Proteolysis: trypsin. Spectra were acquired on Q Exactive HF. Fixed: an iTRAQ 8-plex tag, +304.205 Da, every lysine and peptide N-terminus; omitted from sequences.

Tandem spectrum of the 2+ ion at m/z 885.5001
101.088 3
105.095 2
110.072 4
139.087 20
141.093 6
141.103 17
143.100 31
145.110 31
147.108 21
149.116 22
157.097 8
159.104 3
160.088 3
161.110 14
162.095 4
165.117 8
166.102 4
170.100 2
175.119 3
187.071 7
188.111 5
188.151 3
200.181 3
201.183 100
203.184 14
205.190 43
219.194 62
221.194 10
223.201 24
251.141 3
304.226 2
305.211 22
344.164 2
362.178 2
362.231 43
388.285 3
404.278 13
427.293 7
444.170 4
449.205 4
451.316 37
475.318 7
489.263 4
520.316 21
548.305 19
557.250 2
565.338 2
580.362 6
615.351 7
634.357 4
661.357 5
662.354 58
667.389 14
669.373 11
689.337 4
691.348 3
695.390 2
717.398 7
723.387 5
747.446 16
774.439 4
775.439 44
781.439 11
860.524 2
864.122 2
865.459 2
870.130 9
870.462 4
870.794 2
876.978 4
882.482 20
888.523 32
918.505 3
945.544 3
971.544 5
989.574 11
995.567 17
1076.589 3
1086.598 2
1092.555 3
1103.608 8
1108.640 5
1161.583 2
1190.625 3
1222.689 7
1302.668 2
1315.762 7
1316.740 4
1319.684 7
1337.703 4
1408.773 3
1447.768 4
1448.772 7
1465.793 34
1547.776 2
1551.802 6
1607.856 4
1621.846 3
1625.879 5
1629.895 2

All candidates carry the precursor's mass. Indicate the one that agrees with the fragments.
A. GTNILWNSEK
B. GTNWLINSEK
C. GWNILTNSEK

Candidate C. b and y ion matches: 10 for A, 10 for B and 18 for C.

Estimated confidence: confident
Interpreted peaks:
* 305.211 = whole tag
* 362.231 = b1
* 451.316 = y1
* 520.316 = a2
* 548.305 = b2
* 580.362 = y2
* 634.357 = a3
* 662.354 = b3
* 667.389 = y3
* 747.446 = a4
* 775.439 = b4
* 781.439 = y4
* 860.524 = a5
* 865.459 = y5-NH3
* 876.978 = precursor-NH3++
* 882.482 = y5
* 888.523 = b5
* 971.544 = b6-H2O
* 989.574 = b6
* 995.567 = y6
* 1086.598 = b7-NH3
* 1103.608 = b7
* 1108.640 = y7
* 1190.625 = b8
* 1222.689 = y8
* 1302.668 = b9-NH3
* 1319.684 = b9
* 1408.773 = y9